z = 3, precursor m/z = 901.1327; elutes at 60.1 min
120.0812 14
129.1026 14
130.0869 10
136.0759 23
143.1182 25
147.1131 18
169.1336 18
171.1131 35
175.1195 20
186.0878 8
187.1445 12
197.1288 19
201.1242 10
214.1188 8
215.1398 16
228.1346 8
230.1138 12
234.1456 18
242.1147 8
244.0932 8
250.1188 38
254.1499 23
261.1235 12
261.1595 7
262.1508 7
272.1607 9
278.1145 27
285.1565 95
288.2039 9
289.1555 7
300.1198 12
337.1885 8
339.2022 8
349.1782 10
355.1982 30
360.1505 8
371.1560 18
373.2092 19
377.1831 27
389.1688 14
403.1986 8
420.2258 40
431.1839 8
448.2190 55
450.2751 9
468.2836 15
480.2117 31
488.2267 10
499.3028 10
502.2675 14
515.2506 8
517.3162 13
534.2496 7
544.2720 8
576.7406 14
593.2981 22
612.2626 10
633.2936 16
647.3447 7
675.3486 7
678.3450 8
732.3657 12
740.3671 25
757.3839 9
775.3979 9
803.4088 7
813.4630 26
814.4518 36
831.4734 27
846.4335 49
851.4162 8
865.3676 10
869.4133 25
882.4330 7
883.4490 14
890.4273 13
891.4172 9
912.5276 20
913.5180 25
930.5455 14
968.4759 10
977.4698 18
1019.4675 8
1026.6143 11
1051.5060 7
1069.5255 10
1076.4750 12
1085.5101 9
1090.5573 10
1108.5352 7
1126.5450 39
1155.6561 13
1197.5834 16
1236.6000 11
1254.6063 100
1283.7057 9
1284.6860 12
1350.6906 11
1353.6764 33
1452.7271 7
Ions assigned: none
Call: no peptide assigned
Measured neutral mass: 2700.376 Da

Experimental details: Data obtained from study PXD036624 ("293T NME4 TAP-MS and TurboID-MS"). Sample source (organism): Homo sapiens. Sample details: strain: HEK293T; material: cells; treatment: bait: NME4. Cleavage enzyme: trypsin. Fragmentation: HCD; instrument: Q Exactive HF.